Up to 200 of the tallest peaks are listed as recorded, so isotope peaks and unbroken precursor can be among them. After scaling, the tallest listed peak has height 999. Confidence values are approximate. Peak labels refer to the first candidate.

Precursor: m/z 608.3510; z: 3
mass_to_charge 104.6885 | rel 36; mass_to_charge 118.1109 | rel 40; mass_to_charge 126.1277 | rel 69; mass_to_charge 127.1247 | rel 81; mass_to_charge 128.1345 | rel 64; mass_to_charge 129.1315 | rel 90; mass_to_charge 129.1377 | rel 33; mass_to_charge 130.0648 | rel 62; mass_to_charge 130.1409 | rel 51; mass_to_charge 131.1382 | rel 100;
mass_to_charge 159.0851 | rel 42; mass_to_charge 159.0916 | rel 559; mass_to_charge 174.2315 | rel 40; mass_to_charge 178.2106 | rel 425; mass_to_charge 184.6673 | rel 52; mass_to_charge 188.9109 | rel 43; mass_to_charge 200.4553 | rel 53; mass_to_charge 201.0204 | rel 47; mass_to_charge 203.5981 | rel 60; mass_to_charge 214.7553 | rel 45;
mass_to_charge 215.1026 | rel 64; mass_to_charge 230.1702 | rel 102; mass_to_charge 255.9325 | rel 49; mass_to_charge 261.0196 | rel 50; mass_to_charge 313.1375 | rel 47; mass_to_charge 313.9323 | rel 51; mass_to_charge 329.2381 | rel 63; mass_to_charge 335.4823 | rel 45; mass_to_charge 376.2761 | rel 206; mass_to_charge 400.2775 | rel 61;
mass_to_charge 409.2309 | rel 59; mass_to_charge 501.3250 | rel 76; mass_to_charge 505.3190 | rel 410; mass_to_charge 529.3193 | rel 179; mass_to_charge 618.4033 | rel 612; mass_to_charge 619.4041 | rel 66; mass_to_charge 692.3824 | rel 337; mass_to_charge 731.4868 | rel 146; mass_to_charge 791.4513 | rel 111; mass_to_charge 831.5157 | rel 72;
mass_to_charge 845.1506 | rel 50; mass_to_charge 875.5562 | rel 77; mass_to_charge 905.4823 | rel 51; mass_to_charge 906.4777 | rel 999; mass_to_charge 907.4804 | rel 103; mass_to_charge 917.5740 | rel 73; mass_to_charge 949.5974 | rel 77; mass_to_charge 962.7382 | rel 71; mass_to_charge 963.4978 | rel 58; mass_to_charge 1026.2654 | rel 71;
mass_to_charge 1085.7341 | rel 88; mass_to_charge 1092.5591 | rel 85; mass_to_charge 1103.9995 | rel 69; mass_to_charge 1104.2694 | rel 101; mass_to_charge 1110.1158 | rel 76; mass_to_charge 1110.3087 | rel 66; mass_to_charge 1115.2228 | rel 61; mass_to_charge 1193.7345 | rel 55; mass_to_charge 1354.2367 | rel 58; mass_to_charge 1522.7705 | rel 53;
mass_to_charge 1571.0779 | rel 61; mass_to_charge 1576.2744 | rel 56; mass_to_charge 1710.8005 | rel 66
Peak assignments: 376.2761 = y1 | 505.3190 = y2 | 618.4033 = y3 | 731.4868 = y4 | 917.5740 = y5 | 329.2381 = b1 | 400.2775 = b2 | 529.3193 = b3 | 692.3824 = b4 | 791.4513 = b5 | 906.4777 = b6 | 1092.5591 = b7 | 501.3250 = a3 | 215.1026 = int VD | 159.0916 = W immonium | 230.1702 = tag ion | 126.1277 = reporter ion | 127.1247 = reporter ion | 128.1345 = reporter ion | 129.1315 = reporter ion | 129.1377 = reporter ion | 130.1409 = reporter ion | 131.1382 = reporter ion | 619.4041 = y3 M+1 | 907.4804 = b6 M+1
What it could be:
#1 (tmt)-VAEYVDWILEK(tmt): 0.99
Modifications: a TMT 6/10/11-plex tag on the N-terminus and a TMT 6/10/11-plex tag on K11; Intensity explained: 65%; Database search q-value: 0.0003; Protein's organism: Felis catus; Precursor neutral mass: 1822.031 Da

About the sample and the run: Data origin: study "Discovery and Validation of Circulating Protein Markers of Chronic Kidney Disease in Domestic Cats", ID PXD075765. Material from Felis catus was analysed. Digest: trypsin. MS used: Orbitrap Fusion Lumos.